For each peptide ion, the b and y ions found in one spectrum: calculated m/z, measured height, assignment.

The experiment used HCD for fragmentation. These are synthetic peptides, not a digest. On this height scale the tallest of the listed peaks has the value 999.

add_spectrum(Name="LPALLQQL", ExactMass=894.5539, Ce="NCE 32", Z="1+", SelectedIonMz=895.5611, mzs=np.array([282.181, 395.265, 508.349, 636.408, 211.144, 260.160, 764.466, 782.477, 388.219, 501.303, 132.102, 614.387]), intensities=np.array([999, 829, 240, 190, 120, 110, 90, 80, 60, 30, 20, 10]), assignment=["b3", "b4", "b5", "b6", "b2", "y2", "b7", "y7", "y3", "y4", "y1", "y5"])

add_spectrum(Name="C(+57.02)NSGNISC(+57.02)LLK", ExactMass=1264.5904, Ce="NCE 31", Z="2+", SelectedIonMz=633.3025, mzs=np.array([620.344, 275.081, 147.113, 260.197, 991.524, 904.492, 533.312, 733.428, 362.113, 373.281, 847.471]), intensities=np.array([999, 838, 787, 545, 484, 414, 373, 363, 303, 262, 222]), assignment=["y5", "b2", "y1", "y2", "y9", "y8", "y4", "y6", "b3", "y3", "y7"])

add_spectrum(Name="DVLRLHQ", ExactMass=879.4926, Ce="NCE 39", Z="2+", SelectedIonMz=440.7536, mzs=np.array([484.288, 666.405, 147.076, 284.135, 597.372, 734.431, 215.103, 553.320, 397.219, 328.187, 333.706, 367.719, 383.240, 765.473]), intensities=np.array([999, 769, 729, 340, 340, 270, 250, 220, 60, 50, 50, 30, 30, 20]), assignment=["b4", "y5", "y1", "y2", "b5", "b6", "b2", "y4", "y3", "b3", "y5 2+", "b6 2+", "y6 2+", "y6"])

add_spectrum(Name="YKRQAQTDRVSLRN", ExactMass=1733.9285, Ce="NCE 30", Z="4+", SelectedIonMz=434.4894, mzs=np.array([430.241, 524.629, 481.931, 480.765, 544.794, 372.727, 489.278, 580.313, 133.061, 324.185, 383.204, 482.932, 496.251, 588.346, 388.214, 644.342]), intensities=np.array([999, 942, 603, 358, 170, 151, 94, 75, 38, 38, 38, 38, 38, 38, 19, 19]), assignment=["y7 2+", "y13 3+", "y12 3+", "y8 2+", "y9 2+", "y6 2+", "y4", "y10 2+", "y1", "b5 2+", "b9 3+", "b12 3+", "b8 2+", "y5", "b6 2+", "y11 2+"])

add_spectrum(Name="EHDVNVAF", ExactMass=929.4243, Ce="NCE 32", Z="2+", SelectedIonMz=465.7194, mzs=np.array([166.086, 595.247, 237.123, 694.315, 382.136, 481.204, 267.109, 765.353]), intensities=np.array([999, 559, 480, 420, 130, 130, 120, 70]), assignment=["y1", "b5", "y2", "b6", "b3", "b4", "b2", "b7"])

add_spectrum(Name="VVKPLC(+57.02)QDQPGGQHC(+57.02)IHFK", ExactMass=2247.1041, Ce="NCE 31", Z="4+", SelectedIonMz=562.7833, mzs=np.array([590.788, 683.996, 961.443, 641.298, 294.181, 199.144, 712.330, 856.375, 841.414, 1180.568, 542.261, 704.355, 147.113, 394.194, 431.240, 1083.515, 717.019, 421.211, 513.751, 776.360, 912.917, 1026.494, 537.376, 544.324]), intensities=np.array([999, 500, 300, 270, 190, 170, 130, 130, 120, 120, 100, 100, 80, 80, 80, 70, 60, 30, 30, 30, 30, 30, 20, 20]), assignment=["y10 2+", "y17 3+", "y16 2+", "y16 3+", "y2", "b2", "y12 2+", "y14 2+", "y6", "y10", "y9 2+", "y5", "y1", "y10 3+", "y3", "y9", "y18 3+", "y6 2+", "y8 2+", "y13 2+", "y15 2+", "y8", "b5", "y4"])

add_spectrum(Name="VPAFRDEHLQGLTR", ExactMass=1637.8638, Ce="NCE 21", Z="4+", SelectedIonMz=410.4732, mzs=np.array([513.939, 481.588, 446.272, 477.262, 574.331]), intensities=np.array([999, 110, 30, 30, 20]), assignment=["y13 3+", "y12 3+", "y4", "y8 2+", "y5"])

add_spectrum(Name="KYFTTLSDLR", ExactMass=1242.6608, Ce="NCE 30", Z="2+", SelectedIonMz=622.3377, mzs=np.array([288.203, 952.510, 1115.573, 805.441, 956.472, 292.166, 704.394, 603.346, 439.234, 175.119, 490.262, 421.226, 540.282, 754.413, 403.230, 641.329]), intensities=np.array([999, 549, 330, 280, 180, 150, 150, 90, 80, 70, 70, 60, 30, 30, 20, 20]), assignment=["y2", "y8", "y9", "y7", "b8", "b2", "y6", "y5", "b3", "y1", "y4", "b7 2+", "b4", "b6", "y3", "b5"])